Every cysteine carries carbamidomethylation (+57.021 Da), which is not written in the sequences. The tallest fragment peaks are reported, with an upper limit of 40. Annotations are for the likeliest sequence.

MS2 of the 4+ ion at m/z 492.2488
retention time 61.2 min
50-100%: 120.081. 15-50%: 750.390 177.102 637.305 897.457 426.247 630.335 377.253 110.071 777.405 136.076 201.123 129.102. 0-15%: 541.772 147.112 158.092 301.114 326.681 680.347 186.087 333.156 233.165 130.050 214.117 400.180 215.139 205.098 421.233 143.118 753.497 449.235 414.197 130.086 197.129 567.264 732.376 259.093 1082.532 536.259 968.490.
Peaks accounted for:
- 147.112: y1 +K
- 421.233: y3 +HH
- 536.259: y4 +D
- 637.305: y5 +T
- 750.390: y6 +L
- 897.457: y7 +F
- 449.235: y7++
- 968.490: y8 +A
- 1082.532: y9 +N
- 541.772: y9++
- 214.117: b2 +VN
- 400.180: b4 +EG
- 129.102: y1-H2O
- 130.086: y1-NH3
- 732.376: y6-H2O
- 158.092: internal NA-CO
- 186.087: internal NA
- 197.129: internal LT-H2O
- 215.139: internal LT
- 259.093: internal EE
- 301.114: internal NEG
- 333.156: internal NAF
- 414.197: internal NEGL
- 110.071: imm(H)
- 120.081: imm(F)
Sequence: VNEGLEEINAFLTDHHK
Estimated confidence: 0.99
Error: +3.5 ppm | Intensity explained: 64% | Measured neutral mass: 1964.966 Da

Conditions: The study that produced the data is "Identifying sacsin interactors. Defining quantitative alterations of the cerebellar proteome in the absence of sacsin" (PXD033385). Organisms in this study: Homo sapiens and Mus musculus. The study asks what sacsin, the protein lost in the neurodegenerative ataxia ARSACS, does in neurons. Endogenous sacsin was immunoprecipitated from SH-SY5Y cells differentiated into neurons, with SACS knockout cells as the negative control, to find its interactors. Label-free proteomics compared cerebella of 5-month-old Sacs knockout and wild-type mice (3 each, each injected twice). Mouse cerebellum lysed in 8 M urea, in-solution trypsin digestion, label-free nLC-ESI-MS/MS on Orbitrap Exploris 480; sacsin immunoprecipitation eluates from differentiated SH-SY5Y cells analysed on Q Exactive HF. Recorded for this sample: strain: C57BL/6; material: cerebellum; genotype: Sacs knockout; extract: whole tissue lysate (8 M urea); method: Orbitrap Exploris 480. Peptides were generated by digestion with trypsin. Note that fragmentation was by HCD.